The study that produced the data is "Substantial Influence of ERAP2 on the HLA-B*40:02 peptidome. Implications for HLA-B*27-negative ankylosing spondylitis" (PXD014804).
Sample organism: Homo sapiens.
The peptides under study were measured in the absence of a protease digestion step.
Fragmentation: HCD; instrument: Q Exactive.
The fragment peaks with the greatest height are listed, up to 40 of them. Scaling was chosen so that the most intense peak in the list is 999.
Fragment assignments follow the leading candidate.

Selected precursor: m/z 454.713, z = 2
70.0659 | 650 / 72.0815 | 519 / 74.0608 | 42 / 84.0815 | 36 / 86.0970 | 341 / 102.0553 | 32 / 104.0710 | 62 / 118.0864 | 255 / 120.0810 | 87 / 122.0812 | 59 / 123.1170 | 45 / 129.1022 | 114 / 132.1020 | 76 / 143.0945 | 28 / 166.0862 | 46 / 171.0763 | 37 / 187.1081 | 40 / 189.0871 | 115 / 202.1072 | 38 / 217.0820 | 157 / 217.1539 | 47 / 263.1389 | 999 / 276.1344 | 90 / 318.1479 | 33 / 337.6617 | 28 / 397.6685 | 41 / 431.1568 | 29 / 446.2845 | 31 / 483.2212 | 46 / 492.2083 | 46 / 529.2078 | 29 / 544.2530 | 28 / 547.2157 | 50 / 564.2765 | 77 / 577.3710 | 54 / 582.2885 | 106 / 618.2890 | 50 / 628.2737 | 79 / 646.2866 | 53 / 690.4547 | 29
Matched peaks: 166.0862 = y1, 263.1389 = y2, 547.2157 = b6, 646.2866 = b7, 483.2212 = b6-CH4SO, 529.2078 = b6-H2O, 582.2885 = b7-CH4SO, 628.2737 = b7-H2O, 618.2890 = a7, 318.1479 = int(M(ox)GL), 70.0659 = P immonium, 72.0815 = V immonium, 86.0970 = L/I immonium, 120.0810 = F immonium
Likeliest peptide: GDM(ox)GLGVPF (90%)
Backbone bonds with an ion: 3 of 8; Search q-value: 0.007; From protein: Thymidylate synthase (TYMS, P04818); Protein positions: 217-225; Protein's organism: Homo sapiens; Precursor neutral mass: 907.411 Da